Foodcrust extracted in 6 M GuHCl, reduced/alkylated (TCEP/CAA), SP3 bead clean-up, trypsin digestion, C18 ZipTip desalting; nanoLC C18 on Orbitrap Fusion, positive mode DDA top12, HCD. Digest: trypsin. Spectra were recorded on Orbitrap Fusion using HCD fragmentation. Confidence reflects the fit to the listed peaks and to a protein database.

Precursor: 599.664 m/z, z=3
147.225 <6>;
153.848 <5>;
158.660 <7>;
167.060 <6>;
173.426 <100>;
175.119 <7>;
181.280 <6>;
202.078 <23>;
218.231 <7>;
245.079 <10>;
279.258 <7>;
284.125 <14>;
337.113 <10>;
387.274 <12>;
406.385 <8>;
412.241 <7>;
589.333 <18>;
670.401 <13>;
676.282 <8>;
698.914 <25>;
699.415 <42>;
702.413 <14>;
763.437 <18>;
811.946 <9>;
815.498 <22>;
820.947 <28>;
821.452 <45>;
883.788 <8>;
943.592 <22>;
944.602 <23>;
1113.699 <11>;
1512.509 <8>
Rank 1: GVDEGPEGLKLISDVIR
Probability correct: 0.99
Modifications: none | Molecular formula: C78H133N21O27 | Calculated mass: 1795.9680 Da | Explained intensity: 59% | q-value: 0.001 | Source protein: Glycerol-3-phosphate dehydrogenase [NAD(+)] (LOC100136539, Q98SJ9) | Position in protein: 121-137 | Taxon: Salmo salar | Observed mass: 1795.970 Da | Stretches of unproven order: G1-V2, P6-E7, G8-L9, S13-D14, V15-I16
Explained peaks:
175.119  y1
387.274  y3
589.333  y5
702.413  y6
815.498  y7
943.592  y8
1113.699  y10
670.401  y12(2+)
698.914  y13(2+)
763.437  y14(2+)
820.947  y15(2+)
811.946  b16(2+)
284.125  int(EGP)
699.415  y13(2+) iso1
821.452  y15(2+) iso1
944.602  y8 iso1